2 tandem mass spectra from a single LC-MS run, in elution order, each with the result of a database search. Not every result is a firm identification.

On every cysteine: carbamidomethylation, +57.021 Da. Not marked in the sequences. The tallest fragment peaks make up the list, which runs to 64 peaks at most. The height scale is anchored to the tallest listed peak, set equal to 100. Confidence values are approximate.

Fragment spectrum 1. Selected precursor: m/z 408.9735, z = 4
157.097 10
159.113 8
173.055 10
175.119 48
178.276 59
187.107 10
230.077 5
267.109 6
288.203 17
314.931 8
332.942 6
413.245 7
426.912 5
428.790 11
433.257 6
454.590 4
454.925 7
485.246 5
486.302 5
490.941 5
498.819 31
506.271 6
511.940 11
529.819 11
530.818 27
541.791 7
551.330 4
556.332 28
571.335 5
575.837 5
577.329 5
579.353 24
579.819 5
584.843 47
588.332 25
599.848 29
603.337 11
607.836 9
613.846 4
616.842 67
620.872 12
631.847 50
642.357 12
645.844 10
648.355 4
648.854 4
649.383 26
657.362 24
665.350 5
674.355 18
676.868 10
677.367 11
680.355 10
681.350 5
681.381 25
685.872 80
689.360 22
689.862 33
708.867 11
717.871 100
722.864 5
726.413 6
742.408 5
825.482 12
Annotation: none made
Suggested sequence: unknown

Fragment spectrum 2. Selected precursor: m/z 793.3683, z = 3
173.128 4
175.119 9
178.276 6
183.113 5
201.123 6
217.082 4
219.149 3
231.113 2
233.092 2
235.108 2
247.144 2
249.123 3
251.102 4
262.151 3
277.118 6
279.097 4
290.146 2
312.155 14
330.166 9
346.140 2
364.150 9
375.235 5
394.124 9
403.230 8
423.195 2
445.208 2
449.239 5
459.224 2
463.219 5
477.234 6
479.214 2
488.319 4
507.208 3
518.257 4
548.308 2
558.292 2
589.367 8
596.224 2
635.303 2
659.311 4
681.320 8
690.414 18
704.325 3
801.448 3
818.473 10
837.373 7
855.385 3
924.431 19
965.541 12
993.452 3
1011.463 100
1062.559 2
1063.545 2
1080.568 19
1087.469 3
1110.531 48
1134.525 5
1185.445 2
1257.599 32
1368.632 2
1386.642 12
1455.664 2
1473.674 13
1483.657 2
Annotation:
m/z 1080.568: y9
m/z 690.414: y6
m/z 965.541: y8
m/z 818.473: y7
m/z 175.119: y1
m/z 394.124: b3
m/z 589.367: y5
m/z 375.235: y3
m/z 488.319: y4
m/z 279.097: b2
m/z 251.102: a2
m/z 704.325: b6-H3PO4
m/z 262.151: y2
m/z 1087.469: b10-H3PO4
m/z 801.448: y7-NH3
m/z 507.208: b4
m/z 1063.545: y9-NH3
m/z 1185.445: b10
m/z 479.214: a4
m/z 1062.559: y9-H2O
m/z 635.303: b5
Suggested sequence: YDDLKS[Phospho]PGDNIDFQTTILSR
Probability: 99%
Modifications: phosphorylation on S6
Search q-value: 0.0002
Protein: Minichromosome maintenance protein 5 (MCM5, P29496)
Taxon: Saccharomyces cerevisiae

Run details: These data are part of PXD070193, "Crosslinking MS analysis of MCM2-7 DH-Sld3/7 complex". Origin (species): Saccharomyces cerevisiae. Experimental condition: run type: fraction series; material: purified MCM2-7 double hexamer-Sld3/Sld7 protein complex; treatment: BS3 crosslinking; dose: 5 mM BS3; extract: tryptic peptides, size exclusion enriched crosslinked peptides; fraction: SEC fraction 10. Digested with trypsin. The instrument was Orbitrap Fusion Lumos.